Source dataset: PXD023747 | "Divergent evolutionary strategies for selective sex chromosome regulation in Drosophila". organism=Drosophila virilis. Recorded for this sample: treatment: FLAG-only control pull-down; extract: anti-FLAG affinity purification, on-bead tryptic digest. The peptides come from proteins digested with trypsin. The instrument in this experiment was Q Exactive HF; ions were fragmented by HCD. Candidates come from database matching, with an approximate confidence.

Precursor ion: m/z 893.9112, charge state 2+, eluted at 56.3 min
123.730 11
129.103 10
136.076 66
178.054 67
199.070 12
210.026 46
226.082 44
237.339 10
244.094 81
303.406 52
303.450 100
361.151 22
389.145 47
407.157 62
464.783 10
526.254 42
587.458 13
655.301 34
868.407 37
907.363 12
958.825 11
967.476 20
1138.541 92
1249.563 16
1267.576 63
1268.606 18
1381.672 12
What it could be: {"ENYLEGNVNVESYEK": "99%"}
PTMs: none | Chemical formula: C77H115N19O30 | Mass error: +1.2 ppm | Explained intensity: 61% | Bonds covered: 8 of 14 | Source protein: Exosome complex exonuclease RRP44 (Dvir\GJ23805, B4LXN5) | Residues the ladder does not order: E1-N2, G6-N7, N9-V10, S12-K15
Annotated peaks: 129.10 is y1-H2O+; 136.08 is imm. Y; 226.08 is b2-H2O+; 244.09 is b2+; 389.15 is b3-H2O+; 407.16 is b3+; 526.25 is y4+; 655.30 is y5+; 868.41 is y7+; 967.48 is y8+; 1138.54 is y10+; 1249.56 is y11-H2O+; 1267.58 is y11+